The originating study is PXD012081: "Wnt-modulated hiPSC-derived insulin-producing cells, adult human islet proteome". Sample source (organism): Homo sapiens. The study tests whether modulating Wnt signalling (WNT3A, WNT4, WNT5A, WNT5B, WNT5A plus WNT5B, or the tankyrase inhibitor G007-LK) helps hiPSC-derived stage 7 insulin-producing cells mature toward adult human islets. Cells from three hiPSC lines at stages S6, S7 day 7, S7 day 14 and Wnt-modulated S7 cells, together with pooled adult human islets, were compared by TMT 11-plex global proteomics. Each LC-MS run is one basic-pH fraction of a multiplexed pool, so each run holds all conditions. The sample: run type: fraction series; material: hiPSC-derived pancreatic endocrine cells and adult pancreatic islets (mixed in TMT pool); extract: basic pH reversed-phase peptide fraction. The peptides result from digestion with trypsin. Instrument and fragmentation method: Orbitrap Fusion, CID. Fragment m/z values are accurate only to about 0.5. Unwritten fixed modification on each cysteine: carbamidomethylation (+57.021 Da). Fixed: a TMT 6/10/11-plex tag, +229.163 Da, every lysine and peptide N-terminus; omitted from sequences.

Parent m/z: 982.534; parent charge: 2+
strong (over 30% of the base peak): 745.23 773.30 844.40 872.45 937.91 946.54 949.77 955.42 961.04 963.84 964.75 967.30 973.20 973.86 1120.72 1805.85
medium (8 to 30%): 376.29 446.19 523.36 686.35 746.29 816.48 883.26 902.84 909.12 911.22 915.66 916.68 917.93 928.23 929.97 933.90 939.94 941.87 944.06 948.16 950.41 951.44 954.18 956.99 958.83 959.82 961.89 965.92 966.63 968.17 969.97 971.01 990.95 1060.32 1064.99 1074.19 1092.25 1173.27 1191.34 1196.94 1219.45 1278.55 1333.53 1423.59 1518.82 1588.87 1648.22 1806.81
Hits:
  SEGGANVFTVSYFK [0.99]
PTMs: only the fixed ones
Theoretical neutral mass: 1963.0457 Da
Specificity: one end was not made by the enzyme
Order taken from the database: S1-E2, G3-A5, F8-T9
Annotated peaks: y1 (376.29); b2 (446.19); y2 (523.36); y3 (686.35); b6 (745.23); b6+i (746.29); y4 (773.30); b7 (844.40); y5 (872.45); p-H2O²⁺ (973.86); y7 (1120.72); y8 (1219.45); b11 (1278.55); y9 (1333.53); b12-H2O (1423.59); y12 (1518.82); b13 (1588.87)